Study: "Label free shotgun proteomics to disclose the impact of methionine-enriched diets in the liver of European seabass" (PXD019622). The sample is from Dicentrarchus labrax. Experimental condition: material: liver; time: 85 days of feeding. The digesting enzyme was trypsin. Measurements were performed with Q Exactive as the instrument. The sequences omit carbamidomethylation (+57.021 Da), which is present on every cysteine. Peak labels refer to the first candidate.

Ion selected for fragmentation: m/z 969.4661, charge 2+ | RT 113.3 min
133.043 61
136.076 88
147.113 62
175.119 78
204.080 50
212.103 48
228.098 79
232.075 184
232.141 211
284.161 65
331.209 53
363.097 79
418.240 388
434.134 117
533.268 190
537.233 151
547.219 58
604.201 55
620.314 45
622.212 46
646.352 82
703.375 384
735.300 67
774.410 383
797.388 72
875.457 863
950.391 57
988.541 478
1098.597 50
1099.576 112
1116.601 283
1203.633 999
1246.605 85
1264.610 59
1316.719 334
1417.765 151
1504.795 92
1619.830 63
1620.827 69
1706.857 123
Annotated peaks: 175.119 is y(1) +R | 232.141 is y(2) +G | 331.209 is y(3) +V | 418.240 is y(4) +S | 533.268 is y(5) +D | 646.352 is y(6) +L | 703.375 is y(7) +G | 774.410 is y(8) +A | 875.457 is y(9) +T | 988.541 is y(10) +I | 1116.601 is y(11) +Q | 1203.633 is y(12) +S | 1316.719 is y(13) +L | 1417.765 is y(14) +T | 1504.795 is y(15) +S | 1619.830 is y(16) +D | 1706.857 is y(17) +S | 232.075 is b(2) +AC | 434.134 is b(4) +SD | 622.212 is b(6) +ST | 735.300 is b(7) +L | 950.391 is b(9) +SQ | 1098.597 is y(11)-18 | 1099.576 is y(11)-17 | 604.201 is b(6)-18 | 204.080 is a(2) | 363.097 is int(CSD) | 133.043 is immonium C(cam) | 1620.827 is y(16) iso1
Best match: ACSDSTLSQITAGLDSVGR
Conf.: near certain
Mods: only the fixed ones; Chemical formula: C77H132N24O32S; Calculated monoisotopic mass: 1936.9160 Da; Matched intensity: 88%; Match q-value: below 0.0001; Species: Dicentrarchus labrax; Measured neutral mass: 1936.918 Da; Stretches of unproven order: A1-C2